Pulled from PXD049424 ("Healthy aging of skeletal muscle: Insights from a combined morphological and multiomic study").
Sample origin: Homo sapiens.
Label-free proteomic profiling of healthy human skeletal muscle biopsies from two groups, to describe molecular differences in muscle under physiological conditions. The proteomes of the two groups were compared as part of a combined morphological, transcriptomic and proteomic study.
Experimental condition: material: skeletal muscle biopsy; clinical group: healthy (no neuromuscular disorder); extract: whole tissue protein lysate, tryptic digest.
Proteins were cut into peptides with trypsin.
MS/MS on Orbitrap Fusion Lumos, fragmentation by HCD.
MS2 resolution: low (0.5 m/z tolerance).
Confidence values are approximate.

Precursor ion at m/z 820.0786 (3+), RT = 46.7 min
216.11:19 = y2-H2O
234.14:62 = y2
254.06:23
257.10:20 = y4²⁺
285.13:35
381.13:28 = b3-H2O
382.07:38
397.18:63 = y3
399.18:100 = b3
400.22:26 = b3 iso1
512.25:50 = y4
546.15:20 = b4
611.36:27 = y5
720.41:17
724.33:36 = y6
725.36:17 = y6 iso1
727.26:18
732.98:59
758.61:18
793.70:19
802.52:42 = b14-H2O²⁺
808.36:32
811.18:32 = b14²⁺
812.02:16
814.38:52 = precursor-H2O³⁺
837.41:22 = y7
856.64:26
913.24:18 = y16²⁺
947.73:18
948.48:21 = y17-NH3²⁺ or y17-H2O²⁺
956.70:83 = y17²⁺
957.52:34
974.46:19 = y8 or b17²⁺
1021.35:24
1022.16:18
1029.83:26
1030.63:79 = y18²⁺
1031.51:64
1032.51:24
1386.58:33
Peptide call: FNHFSLTLN[+0.9840]TNHGHILVDYSK
Chance of being right: 0.40
Not ruled out: FNHFSLTLNTN[+0.9840]HGHILVDYSK [0.35]; FNHFSLTLNTNHGHILVDYSK isolated at M+1 [0.15]
Protein: Glucose-6-phosphate isomerase (GPI, P06744)
Measured neutral mass: 2457.214 Da